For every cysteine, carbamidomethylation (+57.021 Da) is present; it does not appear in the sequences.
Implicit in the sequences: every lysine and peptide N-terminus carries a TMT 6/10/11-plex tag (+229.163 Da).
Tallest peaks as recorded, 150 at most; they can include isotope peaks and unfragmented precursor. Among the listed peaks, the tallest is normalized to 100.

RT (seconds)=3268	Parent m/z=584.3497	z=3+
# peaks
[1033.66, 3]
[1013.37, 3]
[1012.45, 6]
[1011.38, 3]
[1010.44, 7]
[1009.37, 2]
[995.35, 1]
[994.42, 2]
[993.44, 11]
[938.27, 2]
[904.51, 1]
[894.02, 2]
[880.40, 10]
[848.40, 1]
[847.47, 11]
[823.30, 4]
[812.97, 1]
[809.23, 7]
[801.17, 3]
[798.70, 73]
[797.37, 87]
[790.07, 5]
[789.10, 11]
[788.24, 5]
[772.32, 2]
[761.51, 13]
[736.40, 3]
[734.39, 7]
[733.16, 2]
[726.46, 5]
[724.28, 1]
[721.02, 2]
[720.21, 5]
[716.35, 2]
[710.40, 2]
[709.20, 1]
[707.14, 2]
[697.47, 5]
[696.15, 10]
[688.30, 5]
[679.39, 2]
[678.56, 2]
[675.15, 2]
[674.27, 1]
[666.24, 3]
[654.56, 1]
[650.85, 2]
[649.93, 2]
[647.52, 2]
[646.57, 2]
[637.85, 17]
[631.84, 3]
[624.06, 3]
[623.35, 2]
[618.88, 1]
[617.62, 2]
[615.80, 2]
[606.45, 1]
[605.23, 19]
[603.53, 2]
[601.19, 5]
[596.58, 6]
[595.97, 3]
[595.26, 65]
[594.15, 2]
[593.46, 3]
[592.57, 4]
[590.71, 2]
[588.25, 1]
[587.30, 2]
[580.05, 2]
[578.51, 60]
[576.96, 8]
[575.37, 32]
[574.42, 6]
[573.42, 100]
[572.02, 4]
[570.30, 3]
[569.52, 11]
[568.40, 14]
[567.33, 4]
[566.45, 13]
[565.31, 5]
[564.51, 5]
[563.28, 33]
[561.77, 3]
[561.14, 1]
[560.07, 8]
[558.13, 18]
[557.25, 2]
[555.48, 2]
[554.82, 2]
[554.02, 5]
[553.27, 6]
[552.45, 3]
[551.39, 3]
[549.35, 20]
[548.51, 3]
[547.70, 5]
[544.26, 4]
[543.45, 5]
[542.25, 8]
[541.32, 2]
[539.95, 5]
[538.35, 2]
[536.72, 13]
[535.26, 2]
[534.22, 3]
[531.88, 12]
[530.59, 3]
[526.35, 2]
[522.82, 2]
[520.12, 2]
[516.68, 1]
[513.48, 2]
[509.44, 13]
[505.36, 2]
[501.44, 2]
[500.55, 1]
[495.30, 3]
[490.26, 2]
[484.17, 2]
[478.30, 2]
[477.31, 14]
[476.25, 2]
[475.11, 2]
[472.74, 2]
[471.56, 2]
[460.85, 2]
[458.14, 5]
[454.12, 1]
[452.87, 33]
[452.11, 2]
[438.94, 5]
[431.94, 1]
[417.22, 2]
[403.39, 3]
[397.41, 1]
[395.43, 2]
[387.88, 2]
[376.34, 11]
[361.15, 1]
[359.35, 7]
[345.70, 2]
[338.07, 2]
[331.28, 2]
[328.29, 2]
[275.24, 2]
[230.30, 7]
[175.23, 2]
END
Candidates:
1) MKGELEQTK	high, 99%
Modifications: only the fixed ones
Theoretical neutral mass: 1750.0267 Da
Error: +0.3 ppm
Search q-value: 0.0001
Measured neutral mass: 1750.027 Da
Residues whose order the peaks leave open: G3-E4
Ions assigned: y1 376.34, b4^2 452.87, y2 477.31, y2 13C 478.30, b5^2 509.44, prec-18^3 578.51, y3 605.23, b7^2 637.85, y8^2 696.15, y4 734.39, y5 847.47, y5 13C 848.40, y7 1033.66

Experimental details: The biological material was derived from Mus musculus. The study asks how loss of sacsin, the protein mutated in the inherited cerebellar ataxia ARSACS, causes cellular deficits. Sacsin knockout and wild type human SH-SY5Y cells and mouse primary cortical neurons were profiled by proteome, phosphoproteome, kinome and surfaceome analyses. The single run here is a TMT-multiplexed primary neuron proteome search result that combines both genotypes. Cleavage enzyme: trypsin. Fragmentation mode: CID. Fragments were measured at unit resolution, so match them within 0.5 m/z.